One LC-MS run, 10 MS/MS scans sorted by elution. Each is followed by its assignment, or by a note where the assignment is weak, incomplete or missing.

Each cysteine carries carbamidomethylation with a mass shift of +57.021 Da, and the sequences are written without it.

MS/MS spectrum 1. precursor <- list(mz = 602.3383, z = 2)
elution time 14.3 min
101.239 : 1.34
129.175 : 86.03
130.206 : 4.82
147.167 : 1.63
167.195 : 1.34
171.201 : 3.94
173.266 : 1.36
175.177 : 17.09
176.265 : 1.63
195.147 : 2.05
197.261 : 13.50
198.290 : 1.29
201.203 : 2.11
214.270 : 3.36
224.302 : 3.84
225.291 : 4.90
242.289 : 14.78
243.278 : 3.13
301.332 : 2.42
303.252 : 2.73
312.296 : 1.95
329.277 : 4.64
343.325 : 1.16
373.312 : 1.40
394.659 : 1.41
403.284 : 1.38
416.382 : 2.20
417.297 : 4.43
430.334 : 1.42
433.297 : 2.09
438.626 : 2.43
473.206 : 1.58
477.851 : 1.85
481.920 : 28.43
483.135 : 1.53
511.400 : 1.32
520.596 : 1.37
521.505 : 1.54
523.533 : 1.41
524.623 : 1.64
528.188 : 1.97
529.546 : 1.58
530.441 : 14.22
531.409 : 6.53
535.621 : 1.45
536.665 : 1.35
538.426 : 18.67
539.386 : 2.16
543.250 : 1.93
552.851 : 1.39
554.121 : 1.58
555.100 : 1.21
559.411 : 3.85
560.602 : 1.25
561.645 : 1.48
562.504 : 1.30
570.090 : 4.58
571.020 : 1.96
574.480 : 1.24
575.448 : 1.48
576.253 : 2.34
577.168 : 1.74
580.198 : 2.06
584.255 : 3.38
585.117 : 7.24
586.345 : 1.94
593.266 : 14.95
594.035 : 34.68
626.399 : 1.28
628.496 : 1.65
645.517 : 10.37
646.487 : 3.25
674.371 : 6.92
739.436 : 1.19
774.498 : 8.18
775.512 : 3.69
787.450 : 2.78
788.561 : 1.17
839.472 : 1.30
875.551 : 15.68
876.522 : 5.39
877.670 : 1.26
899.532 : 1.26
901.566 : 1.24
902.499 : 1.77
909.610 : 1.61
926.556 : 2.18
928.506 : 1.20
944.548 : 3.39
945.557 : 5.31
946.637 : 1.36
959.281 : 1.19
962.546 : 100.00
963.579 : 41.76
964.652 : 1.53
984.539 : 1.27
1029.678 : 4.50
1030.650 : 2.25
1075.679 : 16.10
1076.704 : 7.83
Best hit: unassigned

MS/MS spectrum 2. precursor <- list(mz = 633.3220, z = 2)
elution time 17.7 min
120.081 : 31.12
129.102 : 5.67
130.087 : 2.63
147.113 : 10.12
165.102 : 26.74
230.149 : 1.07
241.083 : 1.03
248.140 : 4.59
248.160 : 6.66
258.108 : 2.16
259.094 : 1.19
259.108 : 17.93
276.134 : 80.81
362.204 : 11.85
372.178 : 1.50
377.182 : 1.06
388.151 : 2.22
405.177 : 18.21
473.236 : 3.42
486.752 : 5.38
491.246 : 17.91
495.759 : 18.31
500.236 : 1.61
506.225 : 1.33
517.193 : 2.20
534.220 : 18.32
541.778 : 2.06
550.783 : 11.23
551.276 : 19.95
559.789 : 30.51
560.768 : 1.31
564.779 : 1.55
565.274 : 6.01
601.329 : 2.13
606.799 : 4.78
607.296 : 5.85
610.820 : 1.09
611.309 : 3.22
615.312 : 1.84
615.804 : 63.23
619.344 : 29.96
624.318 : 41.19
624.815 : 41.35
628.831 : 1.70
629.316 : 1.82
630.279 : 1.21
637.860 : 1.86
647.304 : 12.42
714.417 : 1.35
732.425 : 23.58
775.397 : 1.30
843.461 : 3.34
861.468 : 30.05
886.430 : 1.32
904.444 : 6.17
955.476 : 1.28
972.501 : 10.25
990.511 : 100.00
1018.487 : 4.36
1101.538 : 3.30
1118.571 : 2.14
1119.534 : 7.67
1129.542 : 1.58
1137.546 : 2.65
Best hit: FQEEIKENTK
Probability: 99%
Could also be: n/a
Mods: none
Calculated mass: 1264.6299 Da
What each peak is:
120.081 → F immonium
129.102 → y1-H2O+
130.087 → y1-NH3+
147.113 → y1+
230.149 → y2-H2O+
241.083 → int EE-H2O
248.140 → a2+
248.160 → y2+
258.108 → int QE
259.094 → int EE
259.108 → b2-NH3+
276.134 → b2+
362.204 → y3+
372.178 → int EEI
377.182 → a3+
388.151 → b3-NH3+
405.177 → b3+
473.236 → y4-H2O+
486.752 → y8-H2O++
491.246 → y4+
495.759 → y8++
500.236 → int QEEI
506.225 → a4+
517.193 → b4-NH3+
534.220 → b4+
550.783 → y9-H2O++
551.276 → y9-NH3++
559.789 → y9++
601.329 → y5-H2O+
619.344 → y5+
624.318 → precursor-H2O++
624.815 → precursor-NH3++
630.279 → b5-NH3+
647.304 → b5+
714.417 → y6-H2O+
732.425 → y6+
775.397 → b6+
843.461 → y7-H2O+
861.468 → y7+
886.430 → b7-H2O+
904.444 → b7+
972.501 → y8-H2O+
990.511 → y8+
1018.487 → b8+
1118.571 → y9+
1119.534 → b9+

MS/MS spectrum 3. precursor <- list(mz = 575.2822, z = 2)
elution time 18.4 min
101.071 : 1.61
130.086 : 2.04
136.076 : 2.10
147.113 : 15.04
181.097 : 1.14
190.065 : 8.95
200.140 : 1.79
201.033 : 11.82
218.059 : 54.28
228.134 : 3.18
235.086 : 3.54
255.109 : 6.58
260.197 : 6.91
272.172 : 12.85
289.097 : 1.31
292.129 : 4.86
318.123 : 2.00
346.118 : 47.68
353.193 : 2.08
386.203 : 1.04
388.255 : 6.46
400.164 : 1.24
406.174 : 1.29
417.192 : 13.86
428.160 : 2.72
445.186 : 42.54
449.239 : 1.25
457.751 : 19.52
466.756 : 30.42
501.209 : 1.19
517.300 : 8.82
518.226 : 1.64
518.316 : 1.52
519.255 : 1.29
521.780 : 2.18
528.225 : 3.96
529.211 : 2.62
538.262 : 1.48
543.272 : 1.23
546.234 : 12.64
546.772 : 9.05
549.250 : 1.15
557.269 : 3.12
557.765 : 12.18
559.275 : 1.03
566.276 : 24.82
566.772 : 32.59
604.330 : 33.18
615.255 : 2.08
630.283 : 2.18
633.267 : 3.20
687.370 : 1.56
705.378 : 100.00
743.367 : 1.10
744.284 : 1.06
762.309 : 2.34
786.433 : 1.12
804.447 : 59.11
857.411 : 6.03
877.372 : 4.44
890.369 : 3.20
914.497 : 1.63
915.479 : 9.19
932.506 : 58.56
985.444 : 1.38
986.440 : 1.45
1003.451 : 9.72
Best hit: GCQVTSEQIK
Probability: 99%
Could also be: n/a
Mods: only the fixed ones
Calculated mass: 1148.5496 Da
What each peak is:
101.071 → Q immonium
130.086 → y1-NH3+
147.113 → y1+
190.065 → a2+
200.140 → int QV-CO
218.059 → b2+
228.134 → int QV
260.197 → y2+
289.097 → int CQ
318.123 → a3+
346.118 → b3+
353.193 → y6++
388.255 → y3+
417.192 → a4+
428.160 → b4-NH3+
445.186 → b4+
457.751 → y8-H2O++
466.756 → y8++
517.300 → y4+
528.225 → b5-H2O+
529.211 → b5-NH3+
538.262 → y9-NH3++
546.234 → b5+
546.772 → y9++
566.276 → precursor-H2O++
566.772 → precursor-NH3++
604.330 → y5+
615.255 → b6-H2O+
633.267 → b6+
687.370 → y6-H2O+
705.378 → y6+
762.309 → b7+
786.433 → y7-H2O+
804.447 → y7+
890.369 → b8+
914.497 → y8-H2O+
915.479 → y8-NH3+
932.506 → y8+
985.444 → b9-H2O+
986.440 → b9-H2O+ M+1
1003.451 → b9+

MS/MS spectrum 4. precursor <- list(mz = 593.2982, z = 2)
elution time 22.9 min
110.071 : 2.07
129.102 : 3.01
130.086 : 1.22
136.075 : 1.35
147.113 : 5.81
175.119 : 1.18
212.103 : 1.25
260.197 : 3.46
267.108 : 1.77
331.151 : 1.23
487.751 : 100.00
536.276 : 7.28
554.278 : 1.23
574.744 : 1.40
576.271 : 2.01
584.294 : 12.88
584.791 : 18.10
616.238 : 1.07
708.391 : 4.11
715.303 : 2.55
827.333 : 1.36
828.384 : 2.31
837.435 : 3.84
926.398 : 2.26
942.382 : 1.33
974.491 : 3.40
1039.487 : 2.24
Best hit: NPHEGYEVLK
Probability: 99%
Could also be: n/a
Mods: none
Calculated mass: 1184.5826 Da
What each peak is:
110.071 → H immonium
129.102 → y1-H2O+
130.086 → y1-NH3+
136.075 → Y immonium
147.113 → y1+
212.103 → b2+
260.197 → y2+
267.108 → int HE
331.151 → b3-H2O+
487.751 → y8++
536.276 → y9++
584.294 → precursor-H2O++
584.791 → precursor-NH3++
708.391 → y6+
827.333 → b7+
837.435 → y7+
926.398 → b8+
974.491 → y8+
1039.487 → b9+

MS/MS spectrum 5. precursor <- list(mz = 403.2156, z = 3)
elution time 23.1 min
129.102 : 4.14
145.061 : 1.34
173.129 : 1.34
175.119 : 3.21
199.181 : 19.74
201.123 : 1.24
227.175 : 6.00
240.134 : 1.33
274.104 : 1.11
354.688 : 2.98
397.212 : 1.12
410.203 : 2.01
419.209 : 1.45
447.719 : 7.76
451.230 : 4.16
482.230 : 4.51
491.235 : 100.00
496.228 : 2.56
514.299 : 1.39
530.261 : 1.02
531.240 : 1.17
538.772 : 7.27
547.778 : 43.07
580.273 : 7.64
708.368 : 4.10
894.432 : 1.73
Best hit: ILSGEKEFER
Probability: 99%
Could also be: n/a
Mods: none
Calculated mass: 1206.6245 Da
What each peak is:
145.061 → int SG
173.129 → int LS-CO
175.119 → y1+
199.181 → a2+
201.123 → int LS
227.175 → b2+
274.104 → int SGE
354.688 → y5++
397.212 → precursor-H2O+++
410.203 → y6-H2O++
419.209 → y6++
447.719 → y7++
451.230 → y3+
482.230 → y8-H2O++
491.235 → y8++
538.772 → y9-H2O++
547.778 → y9++
580.273 → y4+
708.368 → y5+
894.432 → y7+

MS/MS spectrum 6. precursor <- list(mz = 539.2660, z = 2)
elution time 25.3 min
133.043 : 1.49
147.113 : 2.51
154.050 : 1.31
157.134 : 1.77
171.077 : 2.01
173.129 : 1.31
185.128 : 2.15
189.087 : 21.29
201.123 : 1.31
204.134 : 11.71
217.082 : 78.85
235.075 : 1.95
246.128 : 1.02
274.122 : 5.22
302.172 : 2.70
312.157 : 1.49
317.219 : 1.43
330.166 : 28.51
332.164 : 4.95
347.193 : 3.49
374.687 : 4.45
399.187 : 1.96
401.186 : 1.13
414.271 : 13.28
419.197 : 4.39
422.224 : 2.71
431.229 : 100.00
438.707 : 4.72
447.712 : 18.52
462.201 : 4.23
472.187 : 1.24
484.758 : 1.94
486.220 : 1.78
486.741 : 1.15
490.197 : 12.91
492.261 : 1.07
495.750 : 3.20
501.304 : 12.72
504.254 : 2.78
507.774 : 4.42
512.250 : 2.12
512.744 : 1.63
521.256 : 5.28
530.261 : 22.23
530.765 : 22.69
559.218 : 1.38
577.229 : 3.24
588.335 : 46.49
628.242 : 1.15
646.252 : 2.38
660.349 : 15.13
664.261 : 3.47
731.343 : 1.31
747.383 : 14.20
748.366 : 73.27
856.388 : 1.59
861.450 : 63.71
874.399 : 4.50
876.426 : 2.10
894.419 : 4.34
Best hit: SELCSSPLGK
Probability: 99%
Could also be: n/a
Mods: only the fixed ones
Calculated mass: 1076.5172 Da
What each peak is:
133.043 → C(cam) immonium
147.113 → y1+
189.087 → a2+
204.134 → y2+
217.082 → b2+
246.128 → int LC-CO
274.122 → int LC
302.172 → a3+
312.157 → b3-H2O+
317.219 → y3+
330.166 → b3+
374.687 → y7++
414.271 → y4+
422.224 → y8-H2O++
431.229 → y8++
462.201 → a4+
472.187 → b4-H2O+
486.741 → y9-H2O++
490.197 → b4+
495.750 → y9++
501.304 → y5+
530.261 → precursor-H2O++
530.765 → precursor-H2O++ M+1
559.218 → b5-H2O+
577.229 → b5+
588.335 → y6+
646.252 → b6-H2O+
664.261 → b6+
731.343 → y7-NH3+
748.366 → y7+
856.388 → b8-H2O+
861.450 → y8+
874.399 → b8+

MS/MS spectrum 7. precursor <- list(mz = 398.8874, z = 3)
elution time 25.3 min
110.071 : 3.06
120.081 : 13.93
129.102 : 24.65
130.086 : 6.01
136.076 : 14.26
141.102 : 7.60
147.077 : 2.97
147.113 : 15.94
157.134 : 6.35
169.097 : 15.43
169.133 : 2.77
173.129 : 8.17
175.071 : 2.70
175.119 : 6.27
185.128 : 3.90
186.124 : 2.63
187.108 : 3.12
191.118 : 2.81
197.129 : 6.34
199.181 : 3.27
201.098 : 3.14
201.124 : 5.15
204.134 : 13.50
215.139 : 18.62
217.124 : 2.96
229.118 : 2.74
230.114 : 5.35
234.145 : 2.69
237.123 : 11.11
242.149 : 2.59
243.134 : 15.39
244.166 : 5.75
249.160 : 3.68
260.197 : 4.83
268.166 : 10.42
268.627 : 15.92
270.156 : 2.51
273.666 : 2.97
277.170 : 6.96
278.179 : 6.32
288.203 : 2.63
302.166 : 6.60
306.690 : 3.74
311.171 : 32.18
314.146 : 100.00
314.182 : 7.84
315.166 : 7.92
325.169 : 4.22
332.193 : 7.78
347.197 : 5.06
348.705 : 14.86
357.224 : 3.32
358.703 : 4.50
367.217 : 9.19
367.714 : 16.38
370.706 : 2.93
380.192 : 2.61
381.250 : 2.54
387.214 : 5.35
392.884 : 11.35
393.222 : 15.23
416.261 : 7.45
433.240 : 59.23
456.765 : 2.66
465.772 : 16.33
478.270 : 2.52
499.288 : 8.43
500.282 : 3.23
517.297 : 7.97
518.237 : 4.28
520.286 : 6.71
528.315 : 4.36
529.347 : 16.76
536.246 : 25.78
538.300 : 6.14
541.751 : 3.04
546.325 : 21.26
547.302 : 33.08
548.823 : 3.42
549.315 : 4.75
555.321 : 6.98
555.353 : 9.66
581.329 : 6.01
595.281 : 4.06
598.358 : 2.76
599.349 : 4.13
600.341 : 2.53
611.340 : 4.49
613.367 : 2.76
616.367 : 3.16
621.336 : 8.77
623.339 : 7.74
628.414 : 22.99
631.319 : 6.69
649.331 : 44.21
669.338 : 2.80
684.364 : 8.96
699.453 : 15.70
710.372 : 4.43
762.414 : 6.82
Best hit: TYRDILTQGK
Probability: 99%
Could also be: n/a
Mods: none
Calculated mass: 1193.6404 Da
What each peak is:
129.102 → y1-H2O+
130.086 → y1-NH3+
136.076 → Y immonium
147.113 → y1+
186.124 → y2-H2O+
187.108 → y2-NH3+
204.134 → y2+
217.124 → y4++
237.123 → a2+
268.627 → b4++
273.666 → y5++
314.182 → y3-H2O+
315.166 → y3-NH3+
325.169 → b5++
332.193 → y3+
392.884 → precursor-H2O+++
393.222 → a3+
433.240 → y4+
456.765 → y8-H2O++
465.772 → y8++
518.237 → b4-H2O+
528.315 → y5-H2O+
536.246 → b4+
538.300 → y9-H2O++
546.325 → y5+
547.302 → y9++
621.336 → a5+
631.319 → b5-H2O+
649.331 → b5+
762.414 → b6+

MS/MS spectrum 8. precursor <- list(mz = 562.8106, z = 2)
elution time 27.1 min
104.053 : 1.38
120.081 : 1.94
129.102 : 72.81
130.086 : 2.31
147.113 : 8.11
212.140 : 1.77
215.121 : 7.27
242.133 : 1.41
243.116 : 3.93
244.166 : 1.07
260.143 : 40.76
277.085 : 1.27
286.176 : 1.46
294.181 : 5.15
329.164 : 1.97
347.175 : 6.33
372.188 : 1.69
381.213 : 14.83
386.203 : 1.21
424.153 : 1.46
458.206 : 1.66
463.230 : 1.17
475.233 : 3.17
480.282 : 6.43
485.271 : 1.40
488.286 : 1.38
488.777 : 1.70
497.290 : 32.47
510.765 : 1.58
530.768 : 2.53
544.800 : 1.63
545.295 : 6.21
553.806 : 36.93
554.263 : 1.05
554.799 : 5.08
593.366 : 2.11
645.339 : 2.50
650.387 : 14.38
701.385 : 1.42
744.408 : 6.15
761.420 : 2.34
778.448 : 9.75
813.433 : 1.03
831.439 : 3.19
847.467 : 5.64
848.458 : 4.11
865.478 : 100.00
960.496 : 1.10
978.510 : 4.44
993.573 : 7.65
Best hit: MKSQGLVSFK
Probability: 99%
Could also be: n/a
Mods: none
Calculated mass: 1123.6060 Da
What each peak is:
104.053 → M immonium
120.081 → F immonium
129.102 → y1-H2O+
130.086 → y1-NH3+
147.113 → y1+
242.133 → b2-H2O+
243.116 → b2-NH3+
260.143 → b2+
294.181 → y2+
329.164 → b3-H2O+
347.175 → b3+
381.213 → y3+
386.203 → int SQGL
458.206 → b4-NH3+
475.233 → b4+
480.282 → y4+
488.286 → y9-H2O++
488.777 → y9-NH3++
497.290 → y9++
553.806 → precursor-H2O++
593.366 → y5+
645.339 → b6+
650.387 → y6+
744.408 → b7+
761.420 → y7-NH3+
778.448 → y7+
813.433 → b8-H2O+
831.439 → b8+
847.467 → y8-H2O+
848.458 → y8-NH3+
865.478 → y8+
960.496 → b9-H2O+
978.510 → b9+
993.573 → y9+

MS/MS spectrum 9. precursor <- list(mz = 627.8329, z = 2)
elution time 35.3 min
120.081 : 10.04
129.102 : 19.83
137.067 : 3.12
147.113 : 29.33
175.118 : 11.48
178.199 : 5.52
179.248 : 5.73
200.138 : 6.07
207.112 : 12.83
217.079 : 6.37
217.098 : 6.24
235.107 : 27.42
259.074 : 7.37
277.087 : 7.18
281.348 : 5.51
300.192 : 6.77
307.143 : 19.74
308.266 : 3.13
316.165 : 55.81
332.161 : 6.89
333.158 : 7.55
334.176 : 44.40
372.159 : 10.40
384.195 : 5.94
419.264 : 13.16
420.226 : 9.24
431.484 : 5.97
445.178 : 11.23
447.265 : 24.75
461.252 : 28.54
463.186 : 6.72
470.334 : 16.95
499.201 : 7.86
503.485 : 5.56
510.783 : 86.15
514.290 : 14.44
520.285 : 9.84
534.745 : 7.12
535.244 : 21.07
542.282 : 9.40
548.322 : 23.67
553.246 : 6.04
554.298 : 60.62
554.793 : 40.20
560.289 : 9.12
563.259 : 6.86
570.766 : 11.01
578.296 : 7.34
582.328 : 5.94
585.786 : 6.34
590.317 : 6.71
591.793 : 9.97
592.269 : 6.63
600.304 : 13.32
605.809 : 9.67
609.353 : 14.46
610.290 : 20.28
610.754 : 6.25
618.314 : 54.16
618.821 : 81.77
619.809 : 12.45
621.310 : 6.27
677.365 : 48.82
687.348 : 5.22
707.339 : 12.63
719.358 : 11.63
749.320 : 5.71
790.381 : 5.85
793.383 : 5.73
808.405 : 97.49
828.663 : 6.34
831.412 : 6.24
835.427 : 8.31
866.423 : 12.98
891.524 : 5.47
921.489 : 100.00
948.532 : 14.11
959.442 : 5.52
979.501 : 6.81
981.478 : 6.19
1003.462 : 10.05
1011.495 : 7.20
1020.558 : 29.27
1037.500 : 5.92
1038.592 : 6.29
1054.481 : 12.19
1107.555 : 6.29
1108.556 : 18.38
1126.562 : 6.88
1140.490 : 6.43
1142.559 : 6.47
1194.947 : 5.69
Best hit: FSVLMEKLCK
Probability: 99%
Could also be: n/a
Mods: only the fixed ones
Calculated mass: 1253.6512 Da
What each peak is:
120.081 → F immonium
129.102 → y1-H2O+
147.113 → y1+
207.112 → a2+
217.098 → b2-H2O+
235.107 → b2+
300.192 → int SVL
307.143 → y2+
316.165 → b3-H2O+
334.176 → b3+
419.264 → a4+
420.226 → y3+
447.265 → b4+
461.252 → y7++
510.783 → y8++
548.322 → y4+
554.298 → y9++
560.289 → b5-H2O+
578.296 → b5+
618.821 → precursor-H2O++
677.365 → y5+
707.339 → b6+
808.405 → y6+
835.427 → b7+
921.489 → y7+
948.532 → b8+
1020.558 → y8+
1108.556 → b9+

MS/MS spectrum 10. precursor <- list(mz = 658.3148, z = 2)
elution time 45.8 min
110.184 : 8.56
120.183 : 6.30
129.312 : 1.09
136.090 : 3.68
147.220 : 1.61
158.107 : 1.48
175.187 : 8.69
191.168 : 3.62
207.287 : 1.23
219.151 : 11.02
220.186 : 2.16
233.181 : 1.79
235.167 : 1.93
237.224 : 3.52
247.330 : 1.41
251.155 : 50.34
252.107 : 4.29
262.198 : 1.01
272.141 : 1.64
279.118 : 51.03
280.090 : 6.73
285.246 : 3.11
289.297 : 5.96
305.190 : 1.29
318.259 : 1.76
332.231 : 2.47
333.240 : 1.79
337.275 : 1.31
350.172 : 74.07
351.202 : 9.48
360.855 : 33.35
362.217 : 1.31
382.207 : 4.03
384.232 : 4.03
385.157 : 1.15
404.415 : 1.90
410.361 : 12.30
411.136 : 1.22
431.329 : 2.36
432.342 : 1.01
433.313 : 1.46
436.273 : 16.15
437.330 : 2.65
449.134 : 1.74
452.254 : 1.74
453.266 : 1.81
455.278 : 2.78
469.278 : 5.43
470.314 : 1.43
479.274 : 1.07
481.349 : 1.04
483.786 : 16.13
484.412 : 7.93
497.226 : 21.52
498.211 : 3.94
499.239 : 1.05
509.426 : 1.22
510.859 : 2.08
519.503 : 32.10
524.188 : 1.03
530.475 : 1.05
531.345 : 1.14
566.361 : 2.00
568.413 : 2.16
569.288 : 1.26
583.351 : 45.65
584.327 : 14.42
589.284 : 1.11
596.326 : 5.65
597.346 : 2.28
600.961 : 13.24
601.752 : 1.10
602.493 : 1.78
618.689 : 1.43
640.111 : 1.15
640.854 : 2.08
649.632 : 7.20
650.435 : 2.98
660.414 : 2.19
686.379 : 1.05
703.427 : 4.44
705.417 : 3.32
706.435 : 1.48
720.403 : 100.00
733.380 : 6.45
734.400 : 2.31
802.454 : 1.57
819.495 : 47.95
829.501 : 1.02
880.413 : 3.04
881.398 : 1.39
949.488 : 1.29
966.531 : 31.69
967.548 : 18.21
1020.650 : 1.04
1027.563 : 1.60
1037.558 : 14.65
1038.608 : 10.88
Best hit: DYAFVHFFNR
Probability: 60%
Could also be: something unlisted (confidence 40%)
What each peak is:
880.413 → b7+

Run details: Sample details: run type: standard. Fragment ions were generated by HCD. Material: synthetic peptides.